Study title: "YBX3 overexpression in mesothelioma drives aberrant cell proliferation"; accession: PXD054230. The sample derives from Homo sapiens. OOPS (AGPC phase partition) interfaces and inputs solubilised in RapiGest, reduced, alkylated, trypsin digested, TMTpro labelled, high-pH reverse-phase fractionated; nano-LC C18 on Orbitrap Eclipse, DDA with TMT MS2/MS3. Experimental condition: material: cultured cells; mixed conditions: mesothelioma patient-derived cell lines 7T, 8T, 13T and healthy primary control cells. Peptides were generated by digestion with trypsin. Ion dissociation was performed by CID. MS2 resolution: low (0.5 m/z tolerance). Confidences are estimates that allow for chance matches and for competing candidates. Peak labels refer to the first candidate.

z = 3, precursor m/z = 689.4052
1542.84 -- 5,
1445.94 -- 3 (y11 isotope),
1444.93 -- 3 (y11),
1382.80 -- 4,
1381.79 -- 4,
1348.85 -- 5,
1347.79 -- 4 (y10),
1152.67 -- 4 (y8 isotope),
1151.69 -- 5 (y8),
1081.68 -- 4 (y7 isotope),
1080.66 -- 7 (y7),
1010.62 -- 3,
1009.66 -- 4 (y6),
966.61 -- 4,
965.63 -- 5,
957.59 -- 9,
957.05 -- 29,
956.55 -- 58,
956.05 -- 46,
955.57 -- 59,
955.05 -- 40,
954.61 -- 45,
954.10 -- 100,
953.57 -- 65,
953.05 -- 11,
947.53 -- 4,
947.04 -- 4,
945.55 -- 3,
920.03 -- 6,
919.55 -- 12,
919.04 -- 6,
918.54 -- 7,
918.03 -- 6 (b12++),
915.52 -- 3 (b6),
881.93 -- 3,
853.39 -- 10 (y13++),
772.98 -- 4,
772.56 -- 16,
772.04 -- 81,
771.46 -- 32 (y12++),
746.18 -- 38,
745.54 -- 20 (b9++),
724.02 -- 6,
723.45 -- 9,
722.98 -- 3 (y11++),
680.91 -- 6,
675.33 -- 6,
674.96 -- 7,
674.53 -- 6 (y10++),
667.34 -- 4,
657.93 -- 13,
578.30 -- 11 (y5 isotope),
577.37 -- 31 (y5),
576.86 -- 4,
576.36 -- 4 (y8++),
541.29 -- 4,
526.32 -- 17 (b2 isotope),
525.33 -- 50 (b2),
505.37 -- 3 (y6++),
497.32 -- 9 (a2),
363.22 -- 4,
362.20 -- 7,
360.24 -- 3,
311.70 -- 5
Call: (+304.21)-GYPPPVAAK(+304.21)PTFGR
Match confidence: 99%
Other candidates: none close
Modified residues: a TMTpro tag on the N-terminus and a TMTpro tag on K9
Chemical formula: C85[13C]14H154N20[15N]4O23
Intensity explained: 24%
Backbone bonds with an ion: 9 of 13
From protein: Tight junction protein 2 (TJP2, Q9UDY2)
Location: 1034-1047
Protein's organism: Homo sapiens
Observed mass: 2065.194 Da
Residues the ladder does not order: P5-V6, P10-F12, G13-R14